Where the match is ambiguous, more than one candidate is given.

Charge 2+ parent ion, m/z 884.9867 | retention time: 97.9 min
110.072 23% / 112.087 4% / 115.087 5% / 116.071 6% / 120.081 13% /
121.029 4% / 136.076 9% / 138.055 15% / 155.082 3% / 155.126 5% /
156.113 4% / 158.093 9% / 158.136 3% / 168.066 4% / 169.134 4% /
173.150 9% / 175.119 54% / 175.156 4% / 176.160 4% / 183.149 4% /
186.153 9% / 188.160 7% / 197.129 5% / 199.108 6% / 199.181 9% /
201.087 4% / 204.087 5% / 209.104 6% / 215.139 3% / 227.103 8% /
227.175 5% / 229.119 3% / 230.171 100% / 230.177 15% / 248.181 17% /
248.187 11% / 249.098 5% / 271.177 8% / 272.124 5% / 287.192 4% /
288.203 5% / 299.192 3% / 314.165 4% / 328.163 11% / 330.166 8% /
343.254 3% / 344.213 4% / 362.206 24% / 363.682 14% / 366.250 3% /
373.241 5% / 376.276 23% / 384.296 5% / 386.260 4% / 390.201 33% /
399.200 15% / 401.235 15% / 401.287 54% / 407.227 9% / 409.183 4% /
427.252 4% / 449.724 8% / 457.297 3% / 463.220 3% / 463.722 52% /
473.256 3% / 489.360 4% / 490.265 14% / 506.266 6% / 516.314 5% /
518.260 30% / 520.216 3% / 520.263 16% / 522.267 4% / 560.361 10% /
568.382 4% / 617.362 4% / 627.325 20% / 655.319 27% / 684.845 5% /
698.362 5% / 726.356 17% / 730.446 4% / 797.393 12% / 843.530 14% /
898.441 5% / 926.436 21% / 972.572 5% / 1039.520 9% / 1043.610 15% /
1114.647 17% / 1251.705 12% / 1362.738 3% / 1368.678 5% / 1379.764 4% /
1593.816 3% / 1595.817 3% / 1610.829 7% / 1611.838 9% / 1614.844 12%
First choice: [+229.1629]-C[+57.0215]QHAAEIITDLLR
Confidence: near certain, 99%
Next best: nothing close
Monoisotopic mass: 1767.9504 Da | Error: +4.7 ppm | Explained intensity: 64% | Cleavages seen: 12 of 12 | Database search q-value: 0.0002 | Observed mass: 1767.959 Da
Fragment matches:
* 175.119 = y1
* 288.203 = y2
* 401.287 = y3
* 516.314 = y4
* 617.362 = y5
* 730.446 = y6
* 843.530 = y7
* 972.572 = y8
* 1043.610 = y9
* 1114.647 = y10
* 1251.705 = y11
* 1379.764 = y12
* 390.201 = b1
* 518.260 = b2
* 655.319 = b3
* 726.356 = b4
* 797.393 = b5
* 926.436 = b6
* 463.722 = b6^2
* 1039.520 = b7
* 520.263 = b7^2
* 627.325 = b9^2
* 1368.678 = b10
* 684.845 = b10^2
* 158.093 = y1-NH3
* 271.177 = y2-NH3
* 1362.738 = y12-NH3
* 362.206 = a1
* 490.265 = a2
* 698.362 = a4
* 898.441 = a6
* 197.129 = internal-IT-H2O
* 199.181 = internal-II-CO
* 201.087 = internal-AE
* 209.104 = internal-HA
* 215.139 = internal-IT
* 227.175 = internal-II
* 229.119 = internal-DL
* 272.124 = internal-AAE
* 330.166 = internal-ITD
* 409.183 = internal-HAAE
* 110.072 = imm. H
* 112.087 = imm. R-NH3
* 230.171 = whole tag

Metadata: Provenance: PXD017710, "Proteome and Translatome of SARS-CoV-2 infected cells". Species: Homo sapiens. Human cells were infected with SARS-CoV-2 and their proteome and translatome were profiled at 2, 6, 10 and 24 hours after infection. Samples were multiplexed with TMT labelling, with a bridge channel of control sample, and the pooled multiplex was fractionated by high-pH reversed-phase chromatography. Sample details: run type: fraction series; material: cells; fraction: 5. Cleaved with trypsin. Instrument used: Q Exactive HF. Fragmentation used: HCD.